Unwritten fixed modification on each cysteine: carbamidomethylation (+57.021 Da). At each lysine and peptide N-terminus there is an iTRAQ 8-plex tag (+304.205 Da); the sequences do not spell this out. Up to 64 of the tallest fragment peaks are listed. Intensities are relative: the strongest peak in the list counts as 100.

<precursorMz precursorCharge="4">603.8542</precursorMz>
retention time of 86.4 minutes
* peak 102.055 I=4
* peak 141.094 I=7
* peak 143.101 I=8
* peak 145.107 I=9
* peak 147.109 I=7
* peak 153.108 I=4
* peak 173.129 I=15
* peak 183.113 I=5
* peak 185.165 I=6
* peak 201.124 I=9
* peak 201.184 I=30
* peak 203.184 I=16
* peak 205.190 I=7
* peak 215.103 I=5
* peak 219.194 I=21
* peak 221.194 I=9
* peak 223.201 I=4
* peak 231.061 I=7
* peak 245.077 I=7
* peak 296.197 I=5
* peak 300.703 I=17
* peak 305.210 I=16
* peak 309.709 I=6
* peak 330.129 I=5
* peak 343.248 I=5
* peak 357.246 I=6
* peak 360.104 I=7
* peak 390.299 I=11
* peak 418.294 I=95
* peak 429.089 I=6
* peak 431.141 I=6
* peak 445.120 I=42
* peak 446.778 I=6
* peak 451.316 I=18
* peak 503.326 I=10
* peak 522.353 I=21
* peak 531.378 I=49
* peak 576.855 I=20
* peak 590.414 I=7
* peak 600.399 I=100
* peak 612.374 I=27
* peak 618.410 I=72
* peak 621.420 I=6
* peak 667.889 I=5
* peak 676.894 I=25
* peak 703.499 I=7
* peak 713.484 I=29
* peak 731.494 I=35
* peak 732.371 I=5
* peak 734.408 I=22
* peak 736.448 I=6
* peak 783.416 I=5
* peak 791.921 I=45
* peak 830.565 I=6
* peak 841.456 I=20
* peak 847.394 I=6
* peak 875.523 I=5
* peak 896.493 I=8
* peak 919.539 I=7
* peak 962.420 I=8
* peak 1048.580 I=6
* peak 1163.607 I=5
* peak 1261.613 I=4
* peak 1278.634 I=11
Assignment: LLSLVDDEAFIRDVAK, high, 99%
Mods: only the fixed ones
Molecular formula: C95[13C]14H182N26[15N]2O32
Theoretical neutral mass: 2411.3885 Da
Order not fixed by the main ion series: none
Peak labels: 102.055 Imm-E | 173.129 internal LS-28 | 183.113 internal LS-18 | 201.124 internal LS | 215.103 internal VD | 231.061 internal DD | 245.077 internal DE | 305.210 cleaved tag | 330.129 internal VDD | 360.104 internal DDE | 390.299 a1 | 418.294 b1 | 431.141 internal DDEA | 446.778 y5^2 | 451.316 y1 | 503.326 y6^2 | 522.353 y2 | 531.378 b2 | 576.855 y7^2 | 590.414 a3 | 600.399 b3-18 | 612.374 y8^2 | 618.410 b3 | 621.420 y3 | 667.889 y9-18^2 | 676.894 y9^2 | 703.499 a4 | 713.484 b4-18 | 731.494 b4 | 734.408 y10^2 | 736.448 y4 | 783.416 y11-17^2 | 791.921 y11^2 | 830.565 b5 | 841.456 y12^2 | 875.523 y5-17 | 896.493 b13^2

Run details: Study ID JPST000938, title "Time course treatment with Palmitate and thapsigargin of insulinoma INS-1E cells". Species: Rattus rattus. Conditions of this sample: material: INS-1E insulinoma cells; strain: INS-1E. Peptides were generated by digestion with trypsin. The mass spectrometer used was LTQ Orbitrap Velos, with HCD as the fragmentation method.